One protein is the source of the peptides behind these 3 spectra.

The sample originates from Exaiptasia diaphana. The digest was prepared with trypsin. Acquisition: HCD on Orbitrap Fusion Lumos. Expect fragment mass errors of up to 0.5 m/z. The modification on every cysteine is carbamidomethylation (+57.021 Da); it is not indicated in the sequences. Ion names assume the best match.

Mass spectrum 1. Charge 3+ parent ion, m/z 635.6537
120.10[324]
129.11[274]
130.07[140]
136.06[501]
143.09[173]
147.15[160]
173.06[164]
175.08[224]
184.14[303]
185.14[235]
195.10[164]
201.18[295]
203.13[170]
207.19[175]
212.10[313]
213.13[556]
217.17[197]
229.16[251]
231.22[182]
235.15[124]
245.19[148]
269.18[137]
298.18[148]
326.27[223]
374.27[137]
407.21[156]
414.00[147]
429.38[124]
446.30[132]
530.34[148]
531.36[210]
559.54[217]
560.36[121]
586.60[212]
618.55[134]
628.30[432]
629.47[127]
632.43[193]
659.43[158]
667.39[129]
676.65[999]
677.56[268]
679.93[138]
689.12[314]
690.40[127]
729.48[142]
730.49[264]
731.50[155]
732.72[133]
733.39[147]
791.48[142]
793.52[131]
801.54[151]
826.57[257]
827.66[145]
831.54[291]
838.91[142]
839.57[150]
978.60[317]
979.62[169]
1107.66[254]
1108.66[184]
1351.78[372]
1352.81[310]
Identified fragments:
- 175.08: y1
- 530.34: y4
- 659.43: y5
- 730.49: y6
- 831.54: y7
- 978.60: y8
- 1107.66: y9
- 628.30: y10^2
- 1351.78: y11
- 676.65: y11^2
- 733.39: y12^2
- 838.91: y14^2
- 229.16: b2
- 326.27: b3
- 667.39: y11-18^2
- 212.10: b2-17
- 201.18: a2
- 298.18: a3
- 120.10: immonium F
- 731.50: y6+i
- 979.62: y8+i
- 1108.66: y9+i
- 1352.81: y11+i
Hits:
1. NNPDIPFEFTAENLKR: near certain, 99%

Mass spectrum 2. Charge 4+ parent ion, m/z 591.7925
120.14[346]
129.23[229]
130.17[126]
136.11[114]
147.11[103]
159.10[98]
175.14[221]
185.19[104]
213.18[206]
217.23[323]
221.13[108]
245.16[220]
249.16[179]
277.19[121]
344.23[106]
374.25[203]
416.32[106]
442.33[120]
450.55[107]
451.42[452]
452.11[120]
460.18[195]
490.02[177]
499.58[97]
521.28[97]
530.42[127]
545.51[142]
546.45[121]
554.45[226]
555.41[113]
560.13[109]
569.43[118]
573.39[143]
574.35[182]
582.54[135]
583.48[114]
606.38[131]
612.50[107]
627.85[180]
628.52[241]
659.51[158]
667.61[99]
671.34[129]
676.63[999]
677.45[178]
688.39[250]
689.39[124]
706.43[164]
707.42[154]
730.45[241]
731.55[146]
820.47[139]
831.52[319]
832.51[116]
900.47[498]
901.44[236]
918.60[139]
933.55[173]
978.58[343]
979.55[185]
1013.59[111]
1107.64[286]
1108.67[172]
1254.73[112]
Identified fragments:
- 175.14: y1
- 416.32: y3
- 530.42: y4
- 659.51: y5
- 730.45: y6
- 831.52: y7
- 978.58: y8
- 490.02: y8^2
- 1107.64: y9
- 554.45: y9^2
- 1254.73: y10
- 627.85: y10^2
- 676.63: y11^2
- 451.42: y11^3
- 460.18: b4
- 574.35: b5
- 688.39: b6
- 900.47: b8
- 1013.59: b9
- 185.19: b2-18
- 671.34: b6-17
- 120.14: immonium F
- 689.39: b6+i
- 731.55: y6+i
- 832.51: y7+i
- 901.44: b8+i
- 979.55: y8+i
- 1108.67: y9+i
Hits:
1. DSEKNNPDIPFEFTAENLKR: near certain, 99%

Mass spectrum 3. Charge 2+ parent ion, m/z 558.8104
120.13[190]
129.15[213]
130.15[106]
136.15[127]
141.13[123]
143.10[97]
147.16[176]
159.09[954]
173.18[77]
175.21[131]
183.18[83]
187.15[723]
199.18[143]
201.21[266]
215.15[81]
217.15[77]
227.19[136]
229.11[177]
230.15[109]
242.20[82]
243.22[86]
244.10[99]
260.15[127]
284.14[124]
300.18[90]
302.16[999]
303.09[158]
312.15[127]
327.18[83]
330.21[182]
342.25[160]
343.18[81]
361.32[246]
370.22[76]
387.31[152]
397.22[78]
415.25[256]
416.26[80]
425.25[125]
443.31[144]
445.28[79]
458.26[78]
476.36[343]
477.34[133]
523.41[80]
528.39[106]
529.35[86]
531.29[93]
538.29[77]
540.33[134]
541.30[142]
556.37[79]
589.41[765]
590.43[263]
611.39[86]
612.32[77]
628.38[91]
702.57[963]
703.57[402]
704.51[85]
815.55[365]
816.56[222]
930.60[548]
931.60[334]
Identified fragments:
- 147.16: y1
- 260.15: y2
- 361.32: y3
- 476.36: y4
- 589.41: y5
- 702.57: y6
- 815.55: y7
- 930.60: y8
- 187.15: b2
- 302.16: b3
- 415.25: b4
- 528.39: b5
- 129.15: y1-18
- 242.20: y2-18
- 243.22: y2-17
- 458.26: y4-18
- 284.14: b3-18
- 397.22: b4-18
- 159.09: a2
- 387.31: a4
- 416.26: b4+i
- 477.34: y4+i
- 590.43: y5+i
- 703.57: y6+i
- 816.56: y7+i
- 931.60: y8+i
Hits:
1. DADLLLDTLK: near certain, 99%

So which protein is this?
NADH dehydrogenase [ubiquinone] flavoprotein 2, mitochondrial (A0A913WUM1).

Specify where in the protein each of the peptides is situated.
DSEKNNPDIPFEFTAENLKR (53-72), NNPDIPFEFTAENLKR (57-72), DADLLLDTLK (155-164).

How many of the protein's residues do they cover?
They account for 30 of the protein's 260 residues (12%).